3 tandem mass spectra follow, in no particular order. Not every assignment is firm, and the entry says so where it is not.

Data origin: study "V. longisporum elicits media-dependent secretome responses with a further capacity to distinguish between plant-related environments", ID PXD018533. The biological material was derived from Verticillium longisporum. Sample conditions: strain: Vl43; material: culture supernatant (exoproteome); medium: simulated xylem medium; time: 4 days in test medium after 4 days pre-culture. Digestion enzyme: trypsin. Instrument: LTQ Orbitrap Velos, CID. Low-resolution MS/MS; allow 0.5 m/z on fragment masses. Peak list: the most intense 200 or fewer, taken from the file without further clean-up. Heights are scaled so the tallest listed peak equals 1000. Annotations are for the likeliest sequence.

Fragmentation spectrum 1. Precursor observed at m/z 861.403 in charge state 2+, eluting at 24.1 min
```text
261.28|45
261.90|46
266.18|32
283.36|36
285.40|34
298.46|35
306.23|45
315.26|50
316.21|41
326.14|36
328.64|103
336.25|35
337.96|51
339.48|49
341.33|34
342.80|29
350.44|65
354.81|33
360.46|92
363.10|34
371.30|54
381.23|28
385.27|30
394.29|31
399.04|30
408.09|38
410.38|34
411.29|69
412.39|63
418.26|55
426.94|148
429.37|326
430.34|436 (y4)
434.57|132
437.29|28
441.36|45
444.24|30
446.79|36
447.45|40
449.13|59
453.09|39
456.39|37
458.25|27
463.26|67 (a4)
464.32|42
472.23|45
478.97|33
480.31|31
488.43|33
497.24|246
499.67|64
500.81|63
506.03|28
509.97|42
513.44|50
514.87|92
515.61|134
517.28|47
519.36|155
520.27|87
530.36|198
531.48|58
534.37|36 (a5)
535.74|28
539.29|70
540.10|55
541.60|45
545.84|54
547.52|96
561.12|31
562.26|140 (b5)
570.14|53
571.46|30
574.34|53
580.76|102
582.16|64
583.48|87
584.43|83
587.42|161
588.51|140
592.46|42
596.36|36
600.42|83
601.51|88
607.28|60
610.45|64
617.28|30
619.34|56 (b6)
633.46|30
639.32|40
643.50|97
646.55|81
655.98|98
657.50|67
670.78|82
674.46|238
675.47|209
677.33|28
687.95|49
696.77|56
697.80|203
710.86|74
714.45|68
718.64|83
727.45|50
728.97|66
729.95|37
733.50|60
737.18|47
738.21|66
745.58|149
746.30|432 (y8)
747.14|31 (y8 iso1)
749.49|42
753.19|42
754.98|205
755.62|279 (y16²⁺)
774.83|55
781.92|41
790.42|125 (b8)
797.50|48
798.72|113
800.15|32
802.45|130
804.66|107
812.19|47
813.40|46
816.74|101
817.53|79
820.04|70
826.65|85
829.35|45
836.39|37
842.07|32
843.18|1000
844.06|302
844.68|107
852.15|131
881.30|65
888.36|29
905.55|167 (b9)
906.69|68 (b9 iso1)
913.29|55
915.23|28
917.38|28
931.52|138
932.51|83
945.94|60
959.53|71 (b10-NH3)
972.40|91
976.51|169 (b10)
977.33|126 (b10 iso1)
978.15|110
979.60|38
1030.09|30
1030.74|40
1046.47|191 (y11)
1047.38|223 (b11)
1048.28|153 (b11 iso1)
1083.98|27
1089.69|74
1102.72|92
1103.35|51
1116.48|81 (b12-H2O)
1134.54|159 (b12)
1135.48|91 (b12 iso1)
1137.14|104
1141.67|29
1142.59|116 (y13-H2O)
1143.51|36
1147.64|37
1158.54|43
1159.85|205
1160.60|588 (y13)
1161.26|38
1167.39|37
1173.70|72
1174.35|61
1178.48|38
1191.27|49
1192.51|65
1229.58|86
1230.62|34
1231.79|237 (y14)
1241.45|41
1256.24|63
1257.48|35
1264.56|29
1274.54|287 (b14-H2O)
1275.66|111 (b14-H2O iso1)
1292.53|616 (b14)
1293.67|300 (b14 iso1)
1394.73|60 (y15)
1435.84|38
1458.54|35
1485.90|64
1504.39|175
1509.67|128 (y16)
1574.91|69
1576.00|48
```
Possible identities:
1) IVDYAGGNDAASGTPN(+0.98)AK - 90%

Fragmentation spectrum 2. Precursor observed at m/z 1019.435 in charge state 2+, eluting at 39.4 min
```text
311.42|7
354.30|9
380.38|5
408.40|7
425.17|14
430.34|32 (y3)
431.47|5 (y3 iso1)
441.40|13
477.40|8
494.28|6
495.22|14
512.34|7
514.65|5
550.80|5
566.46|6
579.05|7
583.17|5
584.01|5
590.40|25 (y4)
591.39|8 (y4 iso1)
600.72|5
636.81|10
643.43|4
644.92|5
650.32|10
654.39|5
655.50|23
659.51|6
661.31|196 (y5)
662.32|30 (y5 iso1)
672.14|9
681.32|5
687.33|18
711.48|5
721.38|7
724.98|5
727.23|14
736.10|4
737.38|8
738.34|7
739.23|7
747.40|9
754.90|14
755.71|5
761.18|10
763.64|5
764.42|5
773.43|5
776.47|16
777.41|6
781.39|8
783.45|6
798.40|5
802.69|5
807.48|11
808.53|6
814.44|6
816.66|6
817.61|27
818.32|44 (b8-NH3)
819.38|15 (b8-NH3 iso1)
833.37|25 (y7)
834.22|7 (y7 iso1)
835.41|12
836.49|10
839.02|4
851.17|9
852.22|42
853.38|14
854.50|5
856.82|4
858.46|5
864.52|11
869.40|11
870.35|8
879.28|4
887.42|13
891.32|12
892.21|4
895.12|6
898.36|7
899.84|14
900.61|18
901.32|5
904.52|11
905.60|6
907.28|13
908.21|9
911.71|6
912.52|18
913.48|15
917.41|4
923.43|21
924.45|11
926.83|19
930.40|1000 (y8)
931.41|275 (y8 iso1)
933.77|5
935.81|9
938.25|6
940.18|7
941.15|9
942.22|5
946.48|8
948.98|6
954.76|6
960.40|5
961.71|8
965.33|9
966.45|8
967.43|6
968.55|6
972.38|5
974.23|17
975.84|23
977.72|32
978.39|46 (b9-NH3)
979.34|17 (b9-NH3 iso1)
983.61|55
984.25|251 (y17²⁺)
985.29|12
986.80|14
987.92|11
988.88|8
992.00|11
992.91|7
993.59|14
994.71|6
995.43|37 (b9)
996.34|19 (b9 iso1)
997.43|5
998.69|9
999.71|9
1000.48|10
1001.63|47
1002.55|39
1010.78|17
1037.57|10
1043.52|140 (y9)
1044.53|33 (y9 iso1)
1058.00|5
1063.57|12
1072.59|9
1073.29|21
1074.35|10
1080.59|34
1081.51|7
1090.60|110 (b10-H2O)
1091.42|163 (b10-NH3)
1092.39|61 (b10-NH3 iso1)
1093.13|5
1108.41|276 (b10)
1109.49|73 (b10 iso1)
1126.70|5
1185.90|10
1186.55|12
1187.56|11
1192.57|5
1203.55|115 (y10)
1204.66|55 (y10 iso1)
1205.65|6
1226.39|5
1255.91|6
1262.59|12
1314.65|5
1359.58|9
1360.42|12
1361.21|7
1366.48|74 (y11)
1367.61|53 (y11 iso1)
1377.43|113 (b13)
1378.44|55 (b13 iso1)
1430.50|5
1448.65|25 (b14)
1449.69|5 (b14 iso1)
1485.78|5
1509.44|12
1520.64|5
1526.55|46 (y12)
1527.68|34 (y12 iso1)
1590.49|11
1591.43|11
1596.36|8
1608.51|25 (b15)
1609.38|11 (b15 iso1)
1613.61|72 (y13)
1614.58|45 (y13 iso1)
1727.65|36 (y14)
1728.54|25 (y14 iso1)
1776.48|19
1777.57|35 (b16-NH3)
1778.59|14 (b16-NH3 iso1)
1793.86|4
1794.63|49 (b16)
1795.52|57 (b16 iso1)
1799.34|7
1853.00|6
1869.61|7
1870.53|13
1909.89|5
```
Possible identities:
1) APAANSC(+57.02)YC(+57.02)LPGDAC(+57.02)WPK - 99%

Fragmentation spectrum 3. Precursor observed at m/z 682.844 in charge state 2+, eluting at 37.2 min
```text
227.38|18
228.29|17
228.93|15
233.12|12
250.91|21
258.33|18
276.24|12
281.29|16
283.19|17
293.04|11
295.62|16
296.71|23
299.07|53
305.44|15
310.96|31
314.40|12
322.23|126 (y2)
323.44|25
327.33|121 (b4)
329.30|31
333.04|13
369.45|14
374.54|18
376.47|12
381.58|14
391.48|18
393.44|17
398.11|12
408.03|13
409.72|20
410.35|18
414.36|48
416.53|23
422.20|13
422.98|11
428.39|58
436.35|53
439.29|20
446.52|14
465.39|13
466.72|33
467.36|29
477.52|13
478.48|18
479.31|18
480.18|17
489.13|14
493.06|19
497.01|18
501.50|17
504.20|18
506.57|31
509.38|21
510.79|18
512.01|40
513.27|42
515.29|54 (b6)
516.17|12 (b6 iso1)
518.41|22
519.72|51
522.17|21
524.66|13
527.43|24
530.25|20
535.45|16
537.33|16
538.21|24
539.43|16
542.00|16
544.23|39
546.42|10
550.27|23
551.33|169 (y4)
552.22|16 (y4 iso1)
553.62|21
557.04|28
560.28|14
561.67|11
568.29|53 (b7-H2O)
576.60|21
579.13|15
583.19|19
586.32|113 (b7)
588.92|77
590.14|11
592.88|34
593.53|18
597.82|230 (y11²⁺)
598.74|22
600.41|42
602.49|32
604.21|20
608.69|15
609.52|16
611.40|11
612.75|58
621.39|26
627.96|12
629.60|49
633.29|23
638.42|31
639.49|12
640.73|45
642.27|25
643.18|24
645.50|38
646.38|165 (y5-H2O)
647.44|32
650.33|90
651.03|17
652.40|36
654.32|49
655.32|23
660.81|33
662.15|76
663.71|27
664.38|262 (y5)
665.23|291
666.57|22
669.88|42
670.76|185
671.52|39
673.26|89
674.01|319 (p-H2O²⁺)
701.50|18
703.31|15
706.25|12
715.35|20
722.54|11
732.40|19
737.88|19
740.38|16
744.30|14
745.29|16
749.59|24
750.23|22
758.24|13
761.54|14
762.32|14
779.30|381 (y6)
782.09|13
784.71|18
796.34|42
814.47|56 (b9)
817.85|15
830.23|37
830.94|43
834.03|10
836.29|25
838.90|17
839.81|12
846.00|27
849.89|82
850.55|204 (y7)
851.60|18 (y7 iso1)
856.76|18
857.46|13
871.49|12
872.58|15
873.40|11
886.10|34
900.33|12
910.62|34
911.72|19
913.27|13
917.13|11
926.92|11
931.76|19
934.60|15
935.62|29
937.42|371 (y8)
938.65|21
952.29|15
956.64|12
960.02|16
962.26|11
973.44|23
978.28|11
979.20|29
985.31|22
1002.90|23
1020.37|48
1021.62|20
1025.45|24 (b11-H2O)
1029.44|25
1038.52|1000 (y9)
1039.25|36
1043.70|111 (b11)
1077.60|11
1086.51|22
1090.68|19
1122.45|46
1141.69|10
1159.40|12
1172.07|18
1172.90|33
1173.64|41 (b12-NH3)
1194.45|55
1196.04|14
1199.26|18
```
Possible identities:
1) AVGVTSADLNN(+0.98)FR - 55%
2) AVGVTSADLN(+0.98)NFR - 40%
Too few site-determining ions to place the modification firmly.